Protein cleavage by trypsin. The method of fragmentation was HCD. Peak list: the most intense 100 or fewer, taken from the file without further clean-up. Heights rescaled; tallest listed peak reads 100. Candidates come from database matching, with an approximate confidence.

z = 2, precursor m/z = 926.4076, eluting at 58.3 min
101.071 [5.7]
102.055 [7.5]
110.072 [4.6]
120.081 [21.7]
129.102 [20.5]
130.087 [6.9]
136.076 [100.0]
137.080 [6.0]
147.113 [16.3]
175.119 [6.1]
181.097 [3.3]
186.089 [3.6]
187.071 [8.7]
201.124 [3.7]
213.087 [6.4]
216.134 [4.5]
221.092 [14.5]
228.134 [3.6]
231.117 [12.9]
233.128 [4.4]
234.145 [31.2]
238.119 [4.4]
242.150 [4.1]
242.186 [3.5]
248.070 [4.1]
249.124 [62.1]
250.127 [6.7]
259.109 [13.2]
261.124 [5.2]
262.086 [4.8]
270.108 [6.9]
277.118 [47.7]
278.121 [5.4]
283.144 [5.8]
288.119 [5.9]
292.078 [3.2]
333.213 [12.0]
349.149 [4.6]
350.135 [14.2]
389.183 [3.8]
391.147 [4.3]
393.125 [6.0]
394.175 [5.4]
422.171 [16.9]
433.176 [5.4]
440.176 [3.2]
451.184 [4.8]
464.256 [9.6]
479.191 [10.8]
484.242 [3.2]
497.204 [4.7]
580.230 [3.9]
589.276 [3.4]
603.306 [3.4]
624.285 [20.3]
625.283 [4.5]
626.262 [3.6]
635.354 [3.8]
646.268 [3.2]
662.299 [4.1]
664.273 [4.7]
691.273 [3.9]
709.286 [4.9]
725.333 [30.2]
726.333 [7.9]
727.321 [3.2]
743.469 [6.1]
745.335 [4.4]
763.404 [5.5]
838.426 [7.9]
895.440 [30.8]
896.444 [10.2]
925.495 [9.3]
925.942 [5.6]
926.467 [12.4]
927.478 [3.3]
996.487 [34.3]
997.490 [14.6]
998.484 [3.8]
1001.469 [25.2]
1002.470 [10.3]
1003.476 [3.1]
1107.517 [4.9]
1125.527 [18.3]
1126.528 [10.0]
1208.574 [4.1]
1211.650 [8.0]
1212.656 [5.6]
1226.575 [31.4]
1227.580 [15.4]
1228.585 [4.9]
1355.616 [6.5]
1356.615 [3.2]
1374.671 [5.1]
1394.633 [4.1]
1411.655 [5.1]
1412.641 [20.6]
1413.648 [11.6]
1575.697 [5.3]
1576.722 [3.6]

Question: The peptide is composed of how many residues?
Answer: Residues: 16.

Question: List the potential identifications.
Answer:
  EFYGQ(deam)TETGLTC(cam)MVSK (very strong)

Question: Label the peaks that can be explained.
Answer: a1 (102.055), imm. F (120.081), y1-H2O (129.102), y1-NH3 (130.087), imm. Y (136.076), imm. Y iso1 (137.080), y1 (147.113), internal-GQ(deam) (187.071), y2-H2O (216.134), internal-YG (221.092), internal-MV (231.117), y2 (234.145), a2 (249.124), a2 iso1 (250.127), b2-H2O (259.109), internal-TC(cam) (262.086), internal-GQ(deam)T-H2O (270.108), b2 (277.118), b2 iso1 (278.121), internal-GQ(deam)T (288.119), internal-C(cam)M (292.078), y3 (333.213), internal-YGQ(deam) (350.135), internal-C(cam)MV (391.147), internal-TC(cam)M (393.125), b3-H2O (422.171), internal-YGQ(deam)T (451.184), y4 (464.256), b4-H2O (479.191), b4 (497.204), y5 (624.285), y5 iso1 (625.283), b6-H2O (709.286), y6 (725.333), y6 iso1 (726.333), y8 (895.440), y8 iso1 (896.444), y9 (996.487), y9 iso1 (997.490), y9 iso2 (998.484), y10-H2O (1107.517), y10 (1125.527), y10 iso1 (1126.528), y11-H2O (1208.574), y11 (1226.575), y11 iso1 (1227.580), y11 iso2 (1228.585), y12 (1355.616), y12 iso1 (1356.615), y13-H2O (1394.633), y13 (1412.641), y13 iso1 (1413.648), y14 (1575.697)

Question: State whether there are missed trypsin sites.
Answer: No, none.

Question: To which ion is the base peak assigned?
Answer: The annotation at m/z 136.076 is imm. Y, which stands for the immonium ion of tyrosine.

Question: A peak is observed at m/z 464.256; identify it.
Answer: The identity of the m/z 464.256 peak is y4: the last 4 residues (MVSK), charge 1+.